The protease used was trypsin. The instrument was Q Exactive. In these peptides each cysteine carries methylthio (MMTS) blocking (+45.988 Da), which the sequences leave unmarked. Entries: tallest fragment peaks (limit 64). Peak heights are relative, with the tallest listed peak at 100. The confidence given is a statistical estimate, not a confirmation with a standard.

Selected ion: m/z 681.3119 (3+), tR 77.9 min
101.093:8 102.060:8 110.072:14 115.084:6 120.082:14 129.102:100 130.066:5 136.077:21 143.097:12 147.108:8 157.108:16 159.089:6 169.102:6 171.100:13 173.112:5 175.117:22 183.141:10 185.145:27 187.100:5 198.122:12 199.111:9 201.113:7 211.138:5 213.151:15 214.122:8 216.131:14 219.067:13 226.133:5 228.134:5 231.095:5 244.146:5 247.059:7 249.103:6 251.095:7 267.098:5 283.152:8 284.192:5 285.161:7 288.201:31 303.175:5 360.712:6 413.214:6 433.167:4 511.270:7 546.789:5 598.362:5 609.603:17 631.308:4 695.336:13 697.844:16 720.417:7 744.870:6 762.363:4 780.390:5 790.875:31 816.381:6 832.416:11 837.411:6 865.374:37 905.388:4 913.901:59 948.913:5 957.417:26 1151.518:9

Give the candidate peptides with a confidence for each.
- KSPCGEGTNTWDRFELR (very high)

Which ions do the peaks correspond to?
120.08 immonium F
157.11 y1-H2O
175.12 y1
198.12 b2-H2O
199.11 b2-NH3
216.13 b2
288.20 y2
360.71 y5(2+)
511.27 y7(2+)
609.60 y15(3+)
697.84 y11(2+)
720.42 y5
762.36 y12(2+)
790.88 y13(2+)
865.37 y14(2+)
905.39 y15-NH3(2+)
913.90 y15(2+)
948.91 y16-NH3(2+)
957.42 y16(2+)